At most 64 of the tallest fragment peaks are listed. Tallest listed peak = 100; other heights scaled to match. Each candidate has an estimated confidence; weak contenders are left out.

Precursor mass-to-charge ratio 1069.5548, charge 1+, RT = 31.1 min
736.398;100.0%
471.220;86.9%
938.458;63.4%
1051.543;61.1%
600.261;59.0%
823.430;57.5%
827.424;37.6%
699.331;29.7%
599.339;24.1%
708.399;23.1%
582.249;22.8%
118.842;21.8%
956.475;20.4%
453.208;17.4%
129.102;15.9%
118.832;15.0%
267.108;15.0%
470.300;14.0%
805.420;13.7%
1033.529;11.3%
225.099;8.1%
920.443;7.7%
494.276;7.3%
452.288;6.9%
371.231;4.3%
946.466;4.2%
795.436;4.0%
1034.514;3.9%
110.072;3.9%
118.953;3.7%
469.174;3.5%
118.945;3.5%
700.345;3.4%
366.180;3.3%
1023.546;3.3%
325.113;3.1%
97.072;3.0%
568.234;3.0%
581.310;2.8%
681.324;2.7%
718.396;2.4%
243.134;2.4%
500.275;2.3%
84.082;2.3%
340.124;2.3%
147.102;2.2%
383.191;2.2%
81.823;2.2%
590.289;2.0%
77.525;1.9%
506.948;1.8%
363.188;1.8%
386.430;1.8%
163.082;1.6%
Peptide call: IEKVEHSDL
ID confidence: 0.99
Also possible: -
Molecular formula: C46H76N12O17; Monoisotopic mass: 1068.5451 Da; Share of listed intensity explained: 84%; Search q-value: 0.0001; Protein match: Beta-2-microglobulin (B2M, P61769); Protein positions: 66-74; Precursor neutral mass: 1068.548 Da
Assignments: 471.220 (y4) | 600.261 (y5) | 699.331 (y6) | 827.424 (y7) | 956.475 (y8) | 243.134 (b2) | 371.231 (b3) | 470.300 (b4) | 599.339 (b5) | 736.398 (b6) | 823.430 (b7) | 938.458 (b8) | 453.208 (y4-18) | 582.249 (y5-18) | 681.324 (y6-18) | 452.288 (b4-18) | 805.420 (b7-18) | 920.443 (b8-18) | 708.399 (a6) | 795.436 (a7) | 1051.543 (precursor-18) | 225.099 (HS internal) | 267.108 (EH internal) | 340.124 (HSD internal) | 366.180 (VEH internal) | 84.082 (imm K-17) | 110.072 (imm H)

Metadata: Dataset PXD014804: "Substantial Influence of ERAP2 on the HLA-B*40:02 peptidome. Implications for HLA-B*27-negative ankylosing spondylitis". The sample originates from Homo sapiens. Sample conditions: strain: HMy2.C1R transfected with HLA-B*40:02; material: B lymphoblastoid cells; extract: HLA class I-bound peptides (W6/32 immunoaffinity, acid elution). Data were acquired on peptides that had not been treated with a protease. Data were collected with HCD fragmentation on Q Exactive.